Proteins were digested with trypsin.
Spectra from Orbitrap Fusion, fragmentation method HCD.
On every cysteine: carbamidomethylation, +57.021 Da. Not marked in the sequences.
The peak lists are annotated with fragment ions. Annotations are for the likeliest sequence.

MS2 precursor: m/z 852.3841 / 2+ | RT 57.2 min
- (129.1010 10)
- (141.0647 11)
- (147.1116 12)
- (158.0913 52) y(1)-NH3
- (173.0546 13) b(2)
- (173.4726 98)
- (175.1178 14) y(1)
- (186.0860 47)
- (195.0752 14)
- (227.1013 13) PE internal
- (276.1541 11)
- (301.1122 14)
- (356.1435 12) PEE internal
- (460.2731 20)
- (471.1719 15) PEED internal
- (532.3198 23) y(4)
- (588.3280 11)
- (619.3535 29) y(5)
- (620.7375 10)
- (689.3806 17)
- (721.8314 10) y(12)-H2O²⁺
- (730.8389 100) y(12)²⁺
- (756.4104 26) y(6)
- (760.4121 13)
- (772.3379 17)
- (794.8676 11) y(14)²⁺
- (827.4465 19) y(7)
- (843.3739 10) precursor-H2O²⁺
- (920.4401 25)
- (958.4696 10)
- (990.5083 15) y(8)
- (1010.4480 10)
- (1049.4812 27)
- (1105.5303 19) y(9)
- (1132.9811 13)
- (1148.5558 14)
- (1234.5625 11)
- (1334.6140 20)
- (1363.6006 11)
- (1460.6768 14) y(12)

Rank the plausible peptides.
DGAPEEDYAHSPFIR [firm]

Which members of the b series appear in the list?
b2.

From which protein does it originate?
Hepatocyte growth factor receptor (ROHU_007434, A0A498MD85), residues 7 to 21 (not unique: other genes encoding it, 1).

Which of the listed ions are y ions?
y1, y4, y5, y6, y7, y8, y9, y12 and y14.

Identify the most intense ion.
The peak at m/z 730.8389 is assigned to y(12)²⁺, which represents the last 12 residues (PEEDYAHSPFIR), charge 2+.